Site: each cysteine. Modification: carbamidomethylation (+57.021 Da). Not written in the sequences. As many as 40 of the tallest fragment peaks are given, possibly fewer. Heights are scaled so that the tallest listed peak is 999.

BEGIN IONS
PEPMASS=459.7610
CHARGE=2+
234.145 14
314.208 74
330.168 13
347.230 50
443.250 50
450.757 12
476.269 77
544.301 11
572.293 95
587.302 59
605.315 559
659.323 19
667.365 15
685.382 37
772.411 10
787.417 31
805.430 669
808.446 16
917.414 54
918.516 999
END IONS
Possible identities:
1. LK(+72.02)EEISK (75%)
Measured neutral mass: 917.507 Da
Matched peaks: 234.145 -> y2; 347.230 -> y3; 476.269 -> y4; 605.315 -> y5; 805.430 -> y6; 314.208 -> b2; 443.250 -> b3; 572.293 -> b4; 685.382 -> b5; 772.411 -> b6; 587.302 -> y5-H2O; 787.417 -> y6-H2O; 667.365 -> b5-H2O; 544.301 -> a4; 450.757 -> prec-H2O^2+; 918.516 -> prec; 330.168 -> internal-K(+72.02)E

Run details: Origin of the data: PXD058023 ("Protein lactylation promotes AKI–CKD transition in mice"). Origin (species): Mus musculus. The sample: material: kidney. enzyme=trypsin. The experiment used timsTOF Pro as its mass spectrometer. The software merged each recognised isotope cluster into one peak at charge 1.